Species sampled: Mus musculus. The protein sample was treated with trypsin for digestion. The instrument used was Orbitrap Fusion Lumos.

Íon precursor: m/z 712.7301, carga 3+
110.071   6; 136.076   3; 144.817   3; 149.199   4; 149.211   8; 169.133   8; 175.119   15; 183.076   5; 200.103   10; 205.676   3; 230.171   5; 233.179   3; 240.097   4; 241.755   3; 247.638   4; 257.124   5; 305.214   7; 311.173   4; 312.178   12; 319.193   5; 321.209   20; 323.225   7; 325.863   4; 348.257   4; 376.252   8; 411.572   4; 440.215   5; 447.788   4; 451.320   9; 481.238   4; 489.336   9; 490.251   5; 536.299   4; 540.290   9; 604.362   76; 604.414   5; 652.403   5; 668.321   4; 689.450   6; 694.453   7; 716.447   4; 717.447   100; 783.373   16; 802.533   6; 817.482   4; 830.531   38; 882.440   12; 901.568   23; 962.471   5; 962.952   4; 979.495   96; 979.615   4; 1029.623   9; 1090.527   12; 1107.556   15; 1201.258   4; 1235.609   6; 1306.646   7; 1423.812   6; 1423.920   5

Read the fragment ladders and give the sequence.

Neutral precursor mass: 2135.168 Da, from m/z 712.7301 at charge 3+.

The y ladder begins at 19.018 (water plus a proton) and is read from the C-terminus:
y1 175.119: +156.101 = R
y2 312.178: +137.059 = H
y4 540.290: +228.112 = a mass that would fit D + L/I, or E + V, or M + P
y6 783.373: +243.083 = a mass that would fit D + Q, or E + N, or G + W
y7 882.440: +99.067 = V
y8 979.495: +97.055 = P
y9 1107.556: +128.061 = Q
y10 1235.609: +128.053 = Q
y11 1306.646: +71.037 = A
Between the last y ion and the whole peptide (MH+): 829.53 = an unread stretch

b series read N-terminus first; origin at a proton (1.007):
b1 376.252: +375.245 = A with the terminal +304.21
b2 489.336: +113.084 = L/I
b3 604.362: +115.026 = D
b4 717.447: +113.085 = L/I
b5 830.531: +113.084 = L/I
b6 901.568: +71.037 = A
b7 1029.623: +128.055 = Q

Result: [TMTpro]-ALDLLAQQPV<gap 243.083><gap 228.112>HR, incomplete where a mass is shown. Any L could be I.

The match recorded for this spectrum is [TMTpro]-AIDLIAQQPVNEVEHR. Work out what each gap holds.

NE accounts for the 243.083 gap (calc. 243.086).
VE accounts for the 228.112 gap (calc. 228.111).
Calculated mass 2135.166 Da; observed 2135.168 Da.

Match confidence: near certain
Interpreted peaks: 110.07 = imm H, 175.12 = y1, 200.10 = int AQ, 257.12 = int QQ, 305.21 = whole tag, 311.17 = int PVN, 312.18 = y2, 348.26 = a1, 376.25 = b1, 440.22 = int PVNE, 489.34 = b2, 490.25 = y8++, 540.29 = y4, 604.36 = b3, 668.32 = int PVNEVE, 689.45 = a4, 717.45 = b4, 783.37 = y6, 802.53 = a5, 830.53 = b5, 882.44 = y7, 901.57 = b6, 962.47 = y8-NH3, 979.50 = y8, 1029.62 = b7, 1090.53 = y9-NH3, 1107.56 = y9, 1235.61 = y10, 1306.65 = y11